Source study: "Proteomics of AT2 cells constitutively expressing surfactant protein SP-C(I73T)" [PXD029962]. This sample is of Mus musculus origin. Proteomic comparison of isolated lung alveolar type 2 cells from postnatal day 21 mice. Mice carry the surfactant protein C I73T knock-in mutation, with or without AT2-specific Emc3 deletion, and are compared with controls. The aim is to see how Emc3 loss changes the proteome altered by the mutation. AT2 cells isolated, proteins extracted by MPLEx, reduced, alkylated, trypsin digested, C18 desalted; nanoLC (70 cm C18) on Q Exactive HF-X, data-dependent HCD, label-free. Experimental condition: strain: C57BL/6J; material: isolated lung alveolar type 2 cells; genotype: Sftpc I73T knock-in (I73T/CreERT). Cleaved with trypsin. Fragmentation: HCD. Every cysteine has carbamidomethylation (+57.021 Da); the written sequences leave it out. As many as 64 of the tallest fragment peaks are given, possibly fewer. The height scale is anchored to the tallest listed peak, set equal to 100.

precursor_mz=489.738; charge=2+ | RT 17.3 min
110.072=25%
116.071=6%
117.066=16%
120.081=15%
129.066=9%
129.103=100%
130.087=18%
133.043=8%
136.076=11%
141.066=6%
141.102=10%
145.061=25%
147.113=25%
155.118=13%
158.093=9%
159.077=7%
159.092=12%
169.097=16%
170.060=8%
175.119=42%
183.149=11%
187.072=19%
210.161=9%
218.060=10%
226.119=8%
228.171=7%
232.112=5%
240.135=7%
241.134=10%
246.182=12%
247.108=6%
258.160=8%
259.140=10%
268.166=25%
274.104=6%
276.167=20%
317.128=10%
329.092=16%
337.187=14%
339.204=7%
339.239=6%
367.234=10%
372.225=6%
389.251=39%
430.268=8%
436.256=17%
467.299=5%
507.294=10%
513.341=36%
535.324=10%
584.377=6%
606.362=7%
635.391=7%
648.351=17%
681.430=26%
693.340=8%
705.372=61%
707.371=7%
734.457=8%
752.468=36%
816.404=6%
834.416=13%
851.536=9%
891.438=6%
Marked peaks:
* 175.119 = y1+ +R
* 276.167 = y2+ +T
* 389.251 = y3+ +I
* 648.351 = y5+ +CV
* 705.372 = y6+ +G
* 834.416 = y7+ +E
* 891.438 = y8+ +G
* 145.061 = b2+ +SG
* 274.104 = b3+ +E
* 158.093 = y1-NH3+
* 259.140 = y2-NH3+
* 372.225 = y3-NH3+
* 816.404 = y7-H2O+
* 117.066 = a2+
* 317.128 = int(GCV)
* 133.043 = imm(C(cam))
Peptide call: SGEGCVITR
Confidence in the match: 99%
Calculated mass: 977.4600 Da
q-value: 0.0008
Source protein: Acid ceramidase (Asah1, Q9WV54)
Residues: 287-295
Stretches of unproven order: C5-V6